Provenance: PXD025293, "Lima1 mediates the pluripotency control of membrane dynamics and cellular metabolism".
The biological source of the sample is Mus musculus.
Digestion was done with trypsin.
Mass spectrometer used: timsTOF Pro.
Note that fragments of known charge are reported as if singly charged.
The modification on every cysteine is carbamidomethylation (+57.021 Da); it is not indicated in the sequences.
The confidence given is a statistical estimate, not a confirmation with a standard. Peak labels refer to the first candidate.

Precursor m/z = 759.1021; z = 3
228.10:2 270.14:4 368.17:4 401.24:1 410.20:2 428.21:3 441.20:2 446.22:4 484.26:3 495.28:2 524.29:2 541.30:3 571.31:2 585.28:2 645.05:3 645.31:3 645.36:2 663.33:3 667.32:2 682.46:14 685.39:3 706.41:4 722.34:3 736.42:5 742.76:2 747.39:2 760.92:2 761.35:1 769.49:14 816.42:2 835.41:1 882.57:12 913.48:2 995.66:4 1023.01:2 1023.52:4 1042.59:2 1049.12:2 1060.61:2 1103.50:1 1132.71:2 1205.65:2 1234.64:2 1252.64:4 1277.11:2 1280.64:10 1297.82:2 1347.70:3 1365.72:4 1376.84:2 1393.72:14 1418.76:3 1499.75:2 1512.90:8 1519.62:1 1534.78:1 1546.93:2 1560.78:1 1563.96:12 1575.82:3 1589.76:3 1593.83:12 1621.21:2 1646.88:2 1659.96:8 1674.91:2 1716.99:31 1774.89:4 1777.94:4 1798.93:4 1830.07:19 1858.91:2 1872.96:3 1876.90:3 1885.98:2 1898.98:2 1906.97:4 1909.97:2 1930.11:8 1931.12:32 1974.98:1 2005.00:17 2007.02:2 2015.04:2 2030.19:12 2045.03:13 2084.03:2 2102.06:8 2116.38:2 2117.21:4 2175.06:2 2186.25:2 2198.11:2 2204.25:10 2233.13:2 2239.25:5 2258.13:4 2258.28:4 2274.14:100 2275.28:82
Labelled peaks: 682.46 y6, 769.49 y7 +S, 882.57 y8 +L, 995.66 y9 +L, 1132.71 y10 +H, 1512.90 y14, 1659.96 y15 +F, 1716.99 y16 +G, 1830.07 y17 +L, 1931.12 y18 +T, 2030.19 y19 +V, 2117.21 y20 +S, 706.41 y20+++, 2204.25 y21 +S, 446.22 b5, 1280.64 b13, 1393.72 b14 +L, 1593.83 b16 +LS, 2186.25 y21-H2O, 228.10 b3-H2O, 428.21 b5-H2O, 541.30 b6-H2O, 1575.82 b16-H2O, 1252.64 a13, 1365.72 a14, 2275.28 parent, 401.24 internal-SVTL
Shortlist: {"ASSVTLGFHTAAHLLSPLALLR": 0.99}
Modified residues: none | Molecular formula: C104H171N29O28 | Precursor mass error: -0.2 ppm | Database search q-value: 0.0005 | Protein match: Major facilitator superfamily domain-containing protein 10 (Mfsd10, Q9D2V8) | Residues: 233-254 | Stretches of unproven order: H9-A12, P17-R22